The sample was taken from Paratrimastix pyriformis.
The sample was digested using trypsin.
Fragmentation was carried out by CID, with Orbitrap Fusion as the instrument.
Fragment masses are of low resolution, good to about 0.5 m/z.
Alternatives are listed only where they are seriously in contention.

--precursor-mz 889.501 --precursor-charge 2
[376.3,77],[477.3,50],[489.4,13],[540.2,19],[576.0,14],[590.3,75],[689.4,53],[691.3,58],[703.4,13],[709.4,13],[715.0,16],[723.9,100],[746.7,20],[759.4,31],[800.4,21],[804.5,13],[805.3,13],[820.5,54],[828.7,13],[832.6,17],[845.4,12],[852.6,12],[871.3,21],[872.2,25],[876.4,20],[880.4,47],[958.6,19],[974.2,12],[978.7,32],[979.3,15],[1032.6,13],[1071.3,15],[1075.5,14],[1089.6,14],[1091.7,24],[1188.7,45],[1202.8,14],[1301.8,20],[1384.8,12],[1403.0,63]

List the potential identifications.
  LFAPEELSAMVLTK[TMT6plex] (prob. 99%)

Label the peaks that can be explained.
376.3 is y1, 477.3 is y2, 540.2 is b5-18, 590.3 is y3, 689.4 is y4, 715.0 is y11-18^2, 723.9 is y11^2, 759.4 is y12^2, 800.4 is b7, 820.5 is y5, 880.4 is prec-18^2, 958.6 is b9, 978.7 is y7, 1089.6 is b10, 1091.7 is y8, 1188.7 is b11, 1202.8 is y9-18, 1301.8 is b12, 1384.8 is b13-18, 1403.0 is b13

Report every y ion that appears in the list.
y1, y2, y3, y4, y5, y7, y8, y11 and y12.

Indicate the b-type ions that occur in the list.
b7, b9, b10, b11, b12 and b13.